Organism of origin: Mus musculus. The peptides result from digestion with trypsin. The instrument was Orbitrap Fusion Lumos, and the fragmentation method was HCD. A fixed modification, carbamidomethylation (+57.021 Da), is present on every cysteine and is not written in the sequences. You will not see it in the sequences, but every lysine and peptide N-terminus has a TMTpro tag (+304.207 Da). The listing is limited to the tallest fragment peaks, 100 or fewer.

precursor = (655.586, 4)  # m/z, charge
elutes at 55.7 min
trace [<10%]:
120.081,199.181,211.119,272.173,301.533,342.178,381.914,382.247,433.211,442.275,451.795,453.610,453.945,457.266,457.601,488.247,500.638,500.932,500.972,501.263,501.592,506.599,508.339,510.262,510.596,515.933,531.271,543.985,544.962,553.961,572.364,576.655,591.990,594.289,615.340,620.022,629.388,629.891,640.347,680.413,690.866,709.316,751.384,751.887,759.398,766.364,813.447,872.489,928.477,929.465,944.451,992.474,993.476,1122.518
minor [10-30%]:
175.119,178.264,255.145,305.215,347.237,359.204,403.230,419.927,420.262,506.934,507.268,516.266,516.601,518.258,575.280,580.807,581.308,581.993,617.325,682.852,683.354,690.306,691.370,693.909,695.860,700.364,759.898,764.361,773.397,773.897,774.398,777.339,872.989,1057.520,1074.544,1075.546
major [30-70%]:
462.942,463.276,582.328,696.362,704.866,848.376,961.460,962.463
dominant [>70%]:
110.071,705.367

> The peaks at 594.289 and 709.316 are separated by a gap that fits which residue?
gap=115.027; residue=aspartate (D); residue mass=115.027

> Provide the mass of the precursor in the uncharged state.
Neutral mass = 4 × (m/z − 1.00728) = 2618.315 Da.

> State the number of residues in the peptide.
The peptide has 20 residues.

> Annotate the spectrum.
{"110.071": "immonium H", "120.081": "immonium F", "175.119": "y1", "255.145": "y2-NH3", "272.173": "y2", "305.215": "intact tag", "342.178": "y3-NH3", "359.204": "y3", "433.211": "b4(2+)", "488.247": "y4", "507.268": "y18(4+)", "515.933": "b10(3+)", "531.271": "b6(2+)", "575.280": "y5", "580.807": "b7(2+)", "581.308": "b7(2+) iso1", "594.289": "b2", "690.306": "y6", "695.860": "b9-H2O(2+)", "704.866": "b9(2+)", "709.316": "b3", "773.397": "b10(2+)", "777.339": "y7", "848.376": "y8", "944.451": "b5-H2O", "961.460": "y9", "962.463": "b5", "1057.520": "y10-NH3", "1074.544": "y10", "1075.546": "y10 iso1"}

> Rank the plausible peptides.
CEDRPVVFTHLLASDSESPR (confidence 99%)